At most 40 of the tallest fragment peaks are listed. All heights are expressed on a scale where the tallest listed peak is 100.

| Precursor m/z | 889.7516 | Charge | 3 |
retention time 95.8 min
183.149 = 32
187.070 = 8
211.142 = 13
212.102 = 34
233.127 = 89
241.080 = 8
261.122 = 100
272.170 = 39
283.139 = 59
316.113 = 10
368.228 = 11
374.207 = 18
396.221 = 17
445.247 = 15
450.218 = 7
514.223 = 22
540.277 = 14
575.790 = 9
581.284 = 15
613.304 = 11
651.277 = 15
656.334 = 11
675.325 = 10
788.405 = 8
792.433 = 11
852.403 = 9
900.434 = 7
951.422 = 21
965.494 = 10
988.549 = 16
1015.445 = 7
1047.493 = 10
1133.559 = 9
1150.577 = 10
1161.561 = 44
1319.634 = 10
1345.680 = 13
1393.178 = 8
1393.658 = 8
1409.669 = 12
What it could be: {"GESPESQEVMAIPSPYLLSM(ox)C(cam)IGR": "60%"}
Observed mass: 2666.233 Da
Assigned peaks: 852.40 (y7), 965.49 (y8), 613.30 (y10(2+)), 187.07 (b2), 675.33 (y6-CH4SO), 1345.68 (y12-CH4SO), 788.41 (y14-H2O(2+))

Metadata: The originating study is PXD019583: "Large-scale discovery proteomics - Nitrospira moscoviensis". The sample was taken from Nitrospira moscoviensis. Conditions of this sample: run type: fraction series; strain: M-1; genome: NZ_CP011801.1; material: cells; medium: NOB mineral salts medium with nitrite; setting: membrane bioreactor, steady state; extract: soluble protein fraction, high pH reversed-phase fractionated; fraction: high pH fraction 6. The enzyme used for digestion was trypsin. Note that the instrument was Q Exactive.